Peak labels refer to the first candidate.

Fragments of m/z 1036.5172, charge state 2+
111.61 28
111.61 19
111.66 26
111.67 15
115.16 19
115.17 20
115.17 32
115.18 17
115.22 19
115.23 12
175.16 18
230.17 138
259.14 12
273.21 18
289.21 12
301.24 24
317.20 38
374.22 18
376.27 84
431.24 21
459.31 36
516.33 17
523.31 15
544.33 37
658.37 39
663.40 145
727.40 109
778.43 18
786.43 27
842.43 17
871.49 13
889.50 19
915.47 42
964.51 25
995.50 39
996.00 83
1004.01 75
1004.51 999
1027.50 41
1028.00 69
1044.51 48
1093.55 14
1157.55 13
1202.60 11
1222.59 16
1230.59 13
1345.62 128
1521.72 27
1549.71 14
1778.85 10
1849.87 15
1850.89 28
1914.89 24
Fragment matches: 376.27 -> y1, 523.31 -> y2, 727.40 -> y4, 842.43 -> y5, 1157.55 -> y7, 317.20 -> b1, 374.22 -> b2, 431.24 -> b3, 544.33 -> b4, 658.37 -> b5, 786.43 -> b6, 915.47 -> b7, 1044.51 -> b8, 1230.59 -> b9, 1345.62 -> b10, 1549.71 -> b12, 459.31 -> y2-CH4SO, 663.40 -> y4-CH4SO, 778.43 -> y5-CH4SO, 964.51 -> y6-CH4SO, 1093.55 -> y7-CH4SO, 1222.59 -> y8-CH4SO, 289.21 -> a1, 516.33 -> a4, 1202.60 -> a9, 1521.72 -> a12, 1004.51 -> p-CH4SO²⁺, 1027.50 -> p-H2O²⁺, 1028.00 -> p-NH3²⁺, 230.17 -> whole tag
Best match: [+229.1629]-SGGLNQEEWDGFM[+15.9949]K[+229.1629]
Probability: 0.99
PTMs: a TMT 6/10/11-plex tag on the N-terminus, oxidation on M13 and a TMT 6/10/11-plex tag on K14; Backbone bonds with an ion: 12 of 13; Protein's organism: Oceanidesulfovibrio marinus; Residues whose order the peaks leave open: G11-F12

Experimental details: Sample organism: Oceanidesulfovibrio marinus. Experimental condition: run type: fraction series; strain: CS1; material: cells. Peptides were generated by digestion with trypsin. Instrument: Q Exactive Plus, HCD.